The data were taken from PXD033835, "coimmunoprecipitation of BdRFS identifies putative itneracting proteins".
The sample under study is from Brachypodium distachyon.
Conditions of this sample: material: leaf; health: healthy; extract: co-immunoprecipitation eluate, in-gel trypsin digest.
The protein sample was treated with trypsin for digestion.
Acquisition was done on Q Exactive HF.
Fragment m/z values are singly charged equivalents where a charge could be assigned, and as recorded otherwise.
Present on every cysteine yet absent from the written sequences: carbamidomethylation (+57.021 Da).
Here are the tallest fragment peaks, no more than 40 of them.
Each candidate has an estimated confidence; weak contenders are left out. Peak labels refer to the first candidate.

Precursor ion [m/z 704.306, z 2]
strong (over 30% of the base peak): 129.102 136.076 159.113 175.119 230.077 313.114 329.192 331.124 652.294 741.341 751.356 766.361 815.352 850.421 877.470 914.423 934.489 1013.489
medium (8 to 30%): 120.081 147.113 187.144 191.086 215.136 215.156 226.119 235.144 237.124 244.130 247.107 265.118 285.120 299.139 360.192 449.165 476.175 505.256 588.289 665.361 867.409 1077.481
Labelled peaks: 175.12: y1, 505.26: y4, 652.29: y5, 815.35: y6, 914.42: y7, 1077.48: y8, 230.08: b2, 331.12: b3, 588.29: y5-CH4SO, 751.36: y6-CH4SO, 850.42: y7-CH4SO, 1013.49: y8-CH4SO, 313.11: b3-H2O, 476.18: b4-H2O, 237.12: int(TY-CO), 247.11: int(TY-H2O), 265.12: int(TY), 136.08: Y immonium
Candidate peptides: {"DNTYVYM(ox)CGLR": "99%"}
PTMs: oxidation on M7; Elemental formula: C59H90N16O20S2; Theoretical neutral mass: 1406.5959 Da; Cleavages seen: 7 of 10; Source protein: Ferredoxin--NADP reductase, chloroplastic (LOC100824314, I1HW30); Position in protein: 309-319; Species: Brachypodium distachyon; Order not fixed by the main ion series: D1-N2, C8-L10